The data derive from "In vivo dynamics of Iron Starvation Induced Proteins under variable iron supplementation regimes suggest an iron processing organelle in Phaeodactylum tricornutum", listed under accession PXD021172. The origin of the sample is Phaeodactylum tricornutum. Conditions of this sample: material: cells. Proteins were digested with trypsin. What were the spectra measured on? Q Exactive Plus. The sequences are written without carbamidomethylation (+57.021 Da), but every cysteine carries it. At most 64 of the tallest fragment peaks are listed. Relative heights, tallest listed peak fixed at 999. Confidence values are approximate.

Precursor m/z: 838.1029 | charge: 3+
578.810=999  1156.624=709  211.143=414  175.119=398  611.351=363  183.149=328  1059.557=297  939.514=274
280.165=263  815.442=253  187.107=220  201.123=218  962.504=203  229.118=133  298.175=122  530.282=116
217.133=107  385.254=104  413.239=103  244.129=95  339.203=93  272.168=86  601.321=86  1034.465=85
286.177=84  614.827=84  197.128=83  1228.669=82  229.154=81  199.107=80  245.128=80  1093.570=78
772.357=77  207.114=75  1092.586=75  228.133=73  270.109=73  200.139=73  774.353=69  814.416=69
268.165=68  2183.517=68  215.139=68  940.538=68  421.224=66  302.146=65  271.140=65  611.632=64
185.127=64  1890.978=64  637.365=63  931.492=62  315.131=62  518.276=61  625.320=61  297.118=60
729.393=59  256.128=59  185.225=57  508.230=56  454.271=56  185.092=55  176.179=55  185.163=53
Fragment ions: 175.119 = y1 +R, 385.254 = y3 +PL, 611.351 = y5 +PE, 815.442 = y7 +GF, 962.504 = y8 +F, 1059.557 = y9 +P, 530.282 = y9(2+), 1156.624 = y10 +P, 578.810 = y10(2+), 187.107 = b2 +SV, 286.177 = b3 +V, 268.165 = b3-H2O, 183.149 = internal-IP-CO, 201.123 = internal-VE-CO, 211.143 = internal-IP, 217.133 = internal-PF-CO, 229.118 = internal-VE, 245.128 = internal-PF
ID: SVVEYFQGYLGIPPFGFPEPLR
P(correct): 90%
Could also be: -
Precursor error: +1.2 ppm
Matched intensity: 58%
Bond coverage: 9 of 21
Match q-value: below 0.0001
Protein: Lipoyl-binding domain-containing protein (PTTT1_LOCUS31707, A0A8J9SCE2)
Observed mass: 2511.287 Da